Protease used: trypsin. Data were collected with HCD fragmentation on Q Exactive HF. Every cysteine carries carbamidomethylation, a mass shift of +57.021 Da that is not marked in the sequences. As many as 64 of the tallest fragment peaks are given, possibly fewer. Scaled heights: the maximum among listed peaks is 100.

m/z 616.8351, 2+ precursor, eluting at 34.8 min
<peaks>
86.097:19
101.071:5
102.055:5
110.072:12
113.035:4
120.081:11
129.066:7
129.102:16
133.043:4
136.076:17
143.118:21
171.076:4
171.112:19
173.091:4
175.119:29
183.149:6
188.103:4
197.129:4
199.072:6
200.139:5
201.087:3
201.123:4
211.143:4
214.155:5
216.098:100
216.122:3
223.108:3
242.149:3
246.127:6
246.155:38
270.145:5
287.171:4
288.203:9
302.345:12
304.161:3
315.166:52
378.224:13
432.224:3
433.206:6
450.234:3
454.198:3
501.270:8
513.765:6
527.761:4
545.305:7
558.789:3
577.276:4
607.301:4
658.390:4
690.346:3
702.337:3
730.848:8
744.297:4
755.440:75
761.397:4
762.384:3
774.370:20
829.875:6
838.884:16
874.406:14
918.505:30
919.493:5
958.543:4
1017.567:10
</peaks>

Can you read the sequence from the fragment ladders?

The precursor at m/z 616.8351, charge 2+, has a neutral mass of 1231.656 Da.

In the y series, reading runs from the C-terminus and begins at water plus a proton (19.018):
y1 175.119: +156.101 = R
y2 246.155: +71.036 = A
y? 432.224: +186.069 = a gap that fits W, or A + D, or E + G (order open)
y? 545.305: +113.081 = L/I
y? 658.390: +113.085 = L/I
y? 755.440: +97.050 = P
y? 918.505: +163.065 = Y
y? 1017.567: +99.062 = V
Interval from the last y ion to the full peptide (MH+): 215.10 = a gap that fits N + T, or Q + S (order open)

b ladder (N-terminus first), start = proton (1.007):
b2 216.098: +215.091 = a gap that fits N + T, or Q + S (order open)
b3 315.166: +99.068 = V

The steps fix [215.091 Da]VYPLL[186.069 Da]AR, where a mass stands for residues that they leave open. Mass does not tell L from I, so L stands for either.

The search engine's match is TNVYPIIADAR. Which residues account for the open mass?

215.091 Da is TN, whose residues add up to 215.091.
186.069 Da is AD, whose residues add up to 186.064.
Total: 1231.656 Da calculated, 1231.656 Da from the precursor.

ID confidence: confident
Fragment assignments:
86.097,imm(L/I)
136.076,imm(Y)
175.119,y1
183.149,int(PI-CO)
188.103,a2
199.072,b2-NH3
211.143,int(PI)
216.098,b2
246.155,y2
287.171,a3
315.166,b3
378.224,y7++
432.224,y4
545.305,y5
658.390,y6
755.440,y7
918.505,y8
1017.567,y9